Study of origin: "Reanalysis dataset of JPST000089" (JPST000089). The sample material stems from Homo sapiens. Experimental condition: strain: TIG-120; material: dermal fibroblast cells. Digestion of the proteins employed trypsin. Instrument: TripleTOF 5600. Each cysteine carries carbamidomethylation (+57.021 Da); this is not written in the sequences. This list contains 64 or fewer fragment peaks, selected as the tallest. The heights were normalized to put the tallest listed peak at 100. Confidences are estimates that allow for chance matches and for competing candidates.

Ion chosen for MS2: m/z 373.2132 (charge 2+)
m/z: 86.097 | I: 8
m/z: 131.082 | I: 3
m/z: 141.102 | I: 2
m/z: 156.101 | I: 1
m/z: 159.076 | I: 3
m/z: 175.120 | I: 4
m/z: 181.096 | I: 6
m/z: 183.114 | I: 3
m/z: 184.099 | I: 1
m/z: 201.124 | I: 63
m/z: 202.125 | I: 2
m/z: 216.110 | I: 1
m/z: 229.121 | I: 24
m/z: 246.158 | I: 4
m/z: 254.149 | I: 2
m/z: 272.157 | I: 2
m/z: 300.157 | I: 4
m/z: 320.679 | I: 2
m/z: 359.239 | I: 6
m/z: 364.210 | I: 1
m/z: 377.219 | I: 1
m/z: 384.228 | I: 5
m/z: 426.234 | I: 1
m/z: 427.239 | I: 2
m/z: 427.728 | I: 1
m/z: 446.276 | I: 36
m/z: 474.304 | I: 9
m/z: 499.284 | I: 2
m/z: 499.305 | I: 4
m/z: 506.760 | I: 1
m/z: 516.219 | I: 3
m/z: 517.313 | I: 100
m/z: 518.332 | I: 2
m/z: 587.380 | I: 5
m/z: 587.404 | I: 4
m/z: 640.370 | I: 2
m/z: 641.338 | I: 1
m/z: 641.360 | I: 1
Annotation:
mz,ion
175.12,y1 +R
246.16,y2 +A
359.24,y3 +I
446.28,y4 +S
517.31,y5 +A
229.12,b2 +DL
300.16,b3 +A
499.31,y5-H2O
201.12,a2
364.21,parent-H2O(2+)
131.08,int(AS-CO)
159.08,int(AS)
86.10,imm(L/I)
Hits:
1. DLASIAR [secure]
Formula: C31H56N10O11
Theoretical neutral mass: 744.4130 Da
Precursor mass error: -1.5 ppm
Backbone bonds with an ion: 5 of 6
From protein: Thrombospondin-1 (THBS1, P07996)
Organism: Homo sapiens
Observed mass: 744.412 Da
Residues the ladder does not order: D1-L2